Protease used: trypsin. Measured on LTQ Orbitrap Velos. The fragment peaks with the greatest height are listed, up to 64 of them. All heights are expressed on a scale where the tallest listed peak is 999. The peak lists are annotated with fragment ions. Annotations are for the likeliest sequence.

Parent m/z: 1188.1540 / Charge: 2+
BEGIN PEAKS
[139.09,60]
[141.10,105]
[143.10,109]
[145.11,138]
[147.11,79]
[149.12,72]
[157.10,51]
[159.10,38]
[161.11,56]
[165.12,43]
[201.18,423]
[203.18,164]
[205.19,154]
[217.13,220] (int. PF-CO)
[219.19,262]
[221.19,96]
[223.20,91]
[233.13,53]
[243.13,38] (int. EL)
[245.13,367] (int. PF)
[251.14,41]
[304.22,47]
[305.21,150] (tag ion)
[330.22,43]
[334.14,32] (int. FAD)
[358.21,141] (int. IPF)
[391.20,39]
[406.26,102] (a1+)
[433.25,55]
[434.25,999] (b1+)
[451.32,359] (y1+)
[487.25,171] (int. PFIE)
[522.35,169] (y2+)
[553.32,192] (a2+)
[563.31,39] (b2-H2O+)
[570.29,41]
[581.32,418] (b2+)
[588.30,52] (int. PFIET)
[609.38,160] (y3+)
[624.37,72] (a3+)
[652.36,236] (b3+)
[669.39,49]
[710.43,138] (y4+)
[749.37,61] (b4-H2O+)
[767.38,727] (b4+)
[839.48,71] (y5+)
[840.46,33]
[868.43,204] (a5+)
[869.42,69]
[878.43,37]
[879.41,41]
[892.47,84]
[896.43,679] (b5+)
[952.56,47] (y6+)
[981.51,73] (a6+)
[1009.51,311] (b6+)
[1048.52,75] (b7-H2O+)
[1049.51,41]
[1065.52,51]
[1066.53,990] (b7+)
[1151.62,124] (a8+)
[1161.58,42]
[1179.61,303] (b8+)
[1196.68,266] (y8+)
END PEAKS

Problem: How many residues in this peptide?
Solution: The peptide is 16 residues long.

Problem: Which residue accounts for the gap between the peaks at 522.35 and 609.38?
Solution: Subtraction gives 87.03, which matches the residue mass of serine (S) (87.03).

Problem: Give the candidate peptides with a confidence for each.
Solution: [+304.2054]-EFADELGIPFIETSAK[+304.2054]
Match probability: 99%